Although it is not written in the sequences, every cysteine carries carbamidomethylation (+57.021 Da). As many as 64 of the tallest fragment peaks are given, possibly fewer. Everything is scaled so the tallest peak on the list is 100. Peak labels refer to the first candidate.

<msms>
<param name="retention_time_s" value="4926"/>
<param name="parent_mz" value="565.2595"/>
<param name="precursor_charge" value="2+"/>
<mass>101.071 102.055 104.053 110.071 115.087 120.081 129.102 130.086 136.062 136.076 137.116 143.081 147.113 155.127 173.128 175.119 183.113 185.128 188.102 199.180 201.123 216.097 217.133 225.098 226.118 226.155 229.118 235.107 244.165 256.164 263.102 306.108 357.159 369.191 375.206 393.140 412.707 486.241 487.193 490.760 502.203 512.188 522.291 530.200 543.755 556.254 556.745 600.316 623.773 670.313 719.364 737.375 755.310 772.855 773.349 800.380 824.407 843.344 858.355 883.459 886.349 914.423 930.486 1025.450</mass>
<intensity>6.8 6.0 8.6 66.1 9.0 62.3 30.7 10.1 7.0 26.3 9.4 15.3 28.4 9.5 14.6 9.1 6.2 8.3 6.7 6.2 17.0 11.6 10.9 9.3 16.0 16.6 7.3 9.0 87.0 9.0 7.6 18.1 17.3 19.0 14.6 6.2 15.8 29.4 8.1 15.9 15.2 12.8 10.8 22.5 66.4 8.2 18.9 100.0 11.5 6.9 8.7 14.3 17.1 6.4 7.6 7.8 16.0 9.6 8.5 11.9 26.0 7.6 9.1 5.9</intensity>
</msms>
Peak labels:
m/z 147.113: y1 +K
m/z 244.165: y2 +P
m/z 375.206: y3 +M
m/z 600.316: y5 +PQ
m/z 737.375: y6 +H
m/z 369.191: y6++
m/z 824.407: y7 +S
m/z 412.707: y7++
m/z 486.241: y8++ +F
m/z 306.108: b2 +[Carbamyl]-DF
m/z 393.140: b3 +S
m/z 530.200: b4 +H
m/z 755.310: b6 +PQ
m/z 886.349: b7 +M
m/z 129.102: y1-H2O
m/z 130.086: y1-NH3
m/z 226.155: y2-H2O
m/z 512.188: b4-H2O
m/z 502.203: a4
m/z 858.355: a7
m/z 556.254: precursor-H2O++
m/z 556.745: precursor-NH3++
m/z 225.098: int SH
m/z 226.118: int PQ
m/z 235.107: int FS
m/z 357.159: int PQM
m/z 101.071: Imm-Q
m/z 104.053: Imm-M
m/z 110.071: Imm-H
m/z 120.081: Imm-F
Top candidate: [Carbamyl]-DFSHPQMPK
Confidence: confident
Runners-up: none
Precursor error: +2.0 ppm
Explained intensity: 65%
From protein: T-complex protein 1 subunit epsilon (CCT5, P48643)
Residues: 233-241
Taxon: Homo sapiens
Order taken from the database: P5-Q6

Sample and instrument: Organism: Homo sapiens. Sample conditions: material: cells; strain: 143B.TK- and its rho0 derivative (mixed); method: SILAC labelling, Q Exactive; silac mix: rho0 cells versus parental 143B.TK- cells. Protein cleavage by trypsin. Fragmentation was carried out by HCD.